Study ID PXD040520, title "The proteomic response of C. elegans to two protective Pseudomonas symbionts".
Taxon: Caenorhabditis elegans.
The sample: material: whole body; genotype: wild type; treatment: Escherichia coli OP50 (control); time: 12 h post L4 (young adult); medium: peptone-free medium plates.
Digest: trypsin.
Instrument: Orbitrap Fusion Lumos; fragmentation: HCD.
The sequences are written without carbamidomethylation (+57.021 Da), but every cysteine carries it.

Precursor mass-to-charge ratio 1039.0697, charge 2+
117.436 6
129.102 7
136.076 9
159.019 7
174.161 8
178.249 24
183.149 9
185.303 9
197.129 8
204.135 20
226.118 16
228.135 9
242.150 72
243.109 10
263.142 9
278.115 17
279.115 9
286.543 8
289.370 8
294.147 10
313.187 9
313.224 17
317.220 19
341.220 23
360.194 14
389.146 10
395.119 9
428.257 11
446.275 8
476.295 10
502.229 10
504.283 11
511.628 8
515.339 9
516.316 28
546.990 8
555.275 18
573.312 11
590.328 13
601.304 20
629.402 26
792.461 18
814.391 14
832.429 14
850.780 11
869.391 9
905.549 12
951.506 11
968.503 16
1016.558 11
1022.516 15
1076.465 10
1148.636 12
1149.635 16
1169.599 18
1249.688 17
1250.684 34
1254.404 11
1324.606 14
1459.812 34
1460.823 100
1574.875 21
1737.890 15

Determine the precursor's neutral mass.
2076.125 Da, found by subtracting 1.00728 from the m/z and multiplying the difference by 2.

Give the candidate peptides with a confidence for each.
AGIVYNPITNELYLAQLGK (high)

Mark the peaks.
129.102 y1-H2O+, 136.076 imm(Y), 204.135 y2+, 242.150 b3+, 313.187 int LAQ, 313.224 a4+, 317.220 y3+, 341.220 b4+, 428.257 y4-NH3+, 504.283 b5+, 516.316 y5+, 555.275 int PITNE, 601.304 b6-NH3+, 629.402 y6+, 792.461 y7+, 905.549 y8+, 1148.636 y10+, 1149.635 y10+ isotope, 1249.688 y11+, 1459.812 y13+

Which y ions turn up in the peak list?
y2, y3, y5, y6, y7, y8, y10, y11 and y13.

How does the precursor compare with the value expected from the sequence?
The mass error is -0.3 ppm, as the calculated m/z is 1039.0700.